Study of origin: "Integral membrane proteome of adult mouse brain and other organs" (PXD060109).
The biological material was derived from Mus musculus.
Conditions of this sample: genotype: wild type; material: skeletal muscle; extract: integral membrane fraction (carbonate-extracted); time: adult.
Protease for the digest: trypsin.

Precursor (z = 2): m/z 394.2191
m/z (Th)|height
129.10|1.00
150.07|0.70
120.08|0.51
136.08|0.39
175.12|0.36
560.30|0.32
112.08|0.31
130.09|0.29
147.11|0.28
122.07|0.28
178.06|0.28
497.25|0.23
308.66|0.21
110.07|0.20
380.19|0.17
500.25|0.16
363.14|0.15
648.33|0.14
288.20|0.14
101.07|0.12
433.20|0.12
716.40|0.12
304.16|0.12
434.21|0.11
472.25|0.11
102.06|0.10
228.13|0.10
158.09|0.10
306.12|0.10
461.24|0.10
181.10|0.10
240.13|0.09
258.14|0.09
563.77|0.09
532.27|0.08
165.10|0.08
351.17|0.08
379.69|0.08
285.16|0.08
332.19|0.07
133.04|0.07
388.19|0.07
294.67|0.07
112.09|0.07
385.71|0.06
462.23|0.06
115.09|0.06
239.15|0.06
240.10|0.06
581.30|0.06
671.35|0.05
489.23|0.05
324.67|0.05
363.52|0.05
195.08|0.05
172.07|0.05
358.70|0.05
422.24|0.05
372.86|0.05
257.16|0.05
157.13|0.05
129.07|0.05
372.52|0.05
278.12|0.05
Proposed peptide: AK[+27.9949]GNLEK
Estimated probability: 75%
Alternative assignments: [+27.9949]-AKGNLEK - 10%
Fragment ions for the first candidate:
imm. E: 102.06
y1-H2O: 129.10
y1-NH3: 130.09
y1: 147.11
b2: 228.13
a3: 257.16
y2-H2O: 258.14
b3: 285.16
y6^2: 358.70
p-NH3^2: 385.71
y5: 560.30
y6: 716.40